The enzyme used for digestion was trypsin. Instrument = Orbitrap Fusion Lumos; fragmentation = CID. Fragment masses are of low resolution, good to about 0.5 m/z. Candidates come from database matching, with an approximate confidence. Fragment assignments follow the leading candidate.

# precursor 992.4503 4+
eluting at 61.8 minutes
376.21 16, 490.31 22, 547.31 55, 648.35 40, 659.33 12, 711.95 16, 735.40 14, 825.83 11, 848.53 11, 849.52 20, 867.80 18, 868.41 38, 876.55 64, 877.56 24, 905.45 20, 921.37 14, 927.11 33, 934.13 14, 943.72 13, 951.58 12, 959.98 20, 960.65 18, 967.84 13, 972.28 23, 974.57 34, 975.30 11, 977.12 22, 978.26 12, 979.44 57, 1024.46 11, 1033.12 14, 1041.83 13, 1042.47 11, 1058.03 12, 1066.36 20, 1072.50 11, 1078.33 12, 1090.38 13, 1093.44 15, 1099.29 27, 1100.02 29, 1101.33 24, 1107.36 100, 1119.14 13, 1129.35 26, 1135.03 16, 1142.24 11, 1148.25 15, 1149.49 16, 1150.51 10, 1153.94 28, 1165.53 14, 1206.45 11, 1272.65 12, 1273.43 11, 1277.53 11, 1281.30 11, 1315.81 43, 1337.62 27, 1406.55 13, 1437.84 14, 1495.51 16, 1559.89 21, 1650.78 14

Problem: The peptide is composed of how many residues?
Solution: 30 residues.

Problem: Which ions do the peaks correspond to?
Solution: 876.55 -> y12++, 547.31 -> y3, 1315.81 -> b20++, 648.35 -> y4, 927.11 -> y13++, 1337.62 -> y10, 490.31 -> y2, 1559.89 -> b24++, 849.52 -> y6, 905.45 -> b7, 376.21 -> y1, 1149.49 -> b9, 1093.44 -> y8, 1033.12 -> y15-H2O++, 735.40 -> y5, 1650.78 -> b13, 1437.84 -> b22++, 1406.55 -> b11, 659.33 -> b5-H2O, 1058.03 -> b17++, 1042.47 -> y15++, 1277.53 -> b10, 1281.30 -> y19++, 1150.51 -> b9 M+1

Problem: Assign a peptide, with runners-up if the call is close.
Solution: [TMT6plex]-GGTMTDLDEQEDESM[Oxidation]ETTGK[TMT6plex]DEDENSTGNK[TMT6plex]
Conf.: 95%
Lower-ranked matches: n/a

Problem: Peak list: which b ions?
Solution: b7, b9, b10, b11, b13, b17, b20, b22 and b24.